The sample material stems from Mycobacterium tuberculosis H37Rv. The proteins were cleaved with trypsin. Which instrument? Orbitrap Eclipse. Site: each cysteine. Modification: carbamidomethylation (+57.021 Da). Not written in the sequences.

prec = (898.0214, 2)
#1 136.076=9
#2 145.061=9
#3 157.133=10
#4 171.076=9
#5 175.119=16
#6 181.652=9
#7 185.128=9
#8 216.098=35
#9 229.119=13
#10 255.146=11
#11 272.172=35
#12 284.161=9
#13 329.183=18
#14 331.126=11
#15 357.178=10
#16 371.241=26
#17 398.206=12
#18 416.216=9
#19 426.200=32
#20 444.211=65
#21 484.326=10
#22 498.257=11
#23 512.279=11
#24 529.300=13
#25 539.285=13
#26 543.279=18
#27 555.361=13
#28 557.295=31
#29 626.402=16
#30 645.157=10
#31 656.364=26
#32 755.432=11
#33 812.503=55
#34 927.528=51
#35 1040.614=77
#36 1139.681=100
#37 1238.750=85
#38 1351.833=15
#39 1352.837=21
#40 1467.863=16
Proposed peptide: SGALDIVVIDSVAALVPR (almost certain, 99%)
Mass error: +1.8 ppm
Intensity explained: 87%
Bonds covered: 15 of 17
Source protein: Protein RecA (recA, P9WHJ3)
Taxon: Mycobacterium tuberculosis
Precursor neutral mass: 1794.028 Da
Residues the ladder does not order: S1-G2, S11-V12
Peak labels:
#1 136.076=9 = ?
#2 145.061=9 = b2
#3 157.133=10 = int. AL-CO
#4 171.076=9 = ?
#5 175.119=16 = y1
#6 181.652=9 = ?
#7 185.128=9 = int. AL
#8 216.098=35 = b3
#9 229.119=13 = int. LD
#10 255.146=11 = y2-NH3
#11 272.172=35 = y2
#12 284.161=9 = ?
#13 329.183=18 = b4
#14 331.126=11 = ?
#15 357.178=10 = int. GALD
#16 371.241=26 = y3
#17 398.206=12 = ?
#18 416.216=9 = a5
#19 426.200=32 = b5-H2O
#20 444.211=65 = b5
#21 484.326=10 = y4
#22 498.257=11 = ?
#23 512.279=11 = ?
#24 529.300=13 = a6
#25 539.285=13 = b6-H2O
#26 543.279=18 = ?
#27 555.361=13 = y5
#28 557.295=31 = b6
#29 626.402=16 = y6
#30 645.157=10 = ?
#31 656.364=26 = b7
#32 755.432=11 = b8
#33 812.503=55 = y8
#34 927.528=51 = y9
#35 1040.614=77 = y10
#36 1139.681=100 = y11
#37 1238.750=85 = y12
#38 1351.833=15 = y13
#39 1352.837=21 = y13 13C
#40 1467.863=16 = ?